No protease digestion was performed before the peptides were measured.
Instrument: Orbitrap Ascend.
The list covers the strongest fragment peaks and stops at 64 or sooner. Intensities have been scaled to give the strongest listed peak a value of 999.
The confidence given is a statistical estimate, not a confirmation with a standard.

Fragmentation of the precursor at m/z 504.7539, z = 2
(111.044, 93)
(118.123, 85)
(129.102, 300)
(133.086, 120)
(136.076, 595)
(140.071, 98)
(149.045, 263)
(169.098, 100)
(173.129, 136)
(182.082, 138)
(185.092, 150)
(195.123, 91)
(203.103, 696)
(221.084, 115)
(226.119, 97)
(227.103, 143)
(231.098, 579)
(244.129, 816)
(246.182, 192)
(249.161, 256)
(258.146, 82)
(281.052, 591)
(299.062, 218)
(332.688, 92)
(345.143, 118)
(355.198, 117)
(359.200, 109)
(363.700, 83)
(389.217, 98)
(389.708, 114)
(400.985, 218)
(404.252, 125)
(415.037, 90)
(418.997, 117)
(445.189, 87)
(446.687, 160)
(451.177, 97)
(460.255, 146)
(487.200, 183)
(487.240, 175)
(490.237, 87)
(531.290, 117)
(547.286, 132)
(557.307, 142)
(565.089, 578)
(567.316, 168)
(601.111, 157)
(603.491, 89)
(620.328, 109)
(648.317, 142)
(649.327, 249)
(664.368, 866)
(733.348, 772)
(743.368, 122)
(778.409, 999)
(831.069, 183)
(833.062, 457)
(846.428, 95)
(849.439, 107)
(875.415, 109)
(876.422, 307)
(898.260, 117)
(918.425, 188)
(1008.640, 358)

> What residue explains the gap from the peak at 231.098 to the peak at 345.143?
Difference 114.045, in line with asparagine (N) (residue mass 114.043).

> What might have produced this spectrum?
TENPYSAKV
ID confidence: near certain

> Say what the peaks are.
136.076 (Imm-Y); 203.103 (a2+); 231.098 (b2+); 246.182 (y2+); 332.688 (y6++); 345.143 (b3+); 389.708 (y7++); 404.252 (y4+); 547.286 (int(PYSAK)); 567.316 (y5+); 664.368 (y6+); 778.409 (y7+)

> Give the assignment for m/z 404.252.
The peak at m/z 404.252 is the ion y4+, which here means the last 4 residues (SAKV), charge 1+.

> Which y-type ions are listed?
y2, y4, y5, y6 and y7.

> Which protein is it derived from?
Netrin-4 (NTN4, Q9HB63), residues 207 to 215.

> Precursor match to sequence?
The calculated m/z is 504.7535, so the error is +0.9 ppm.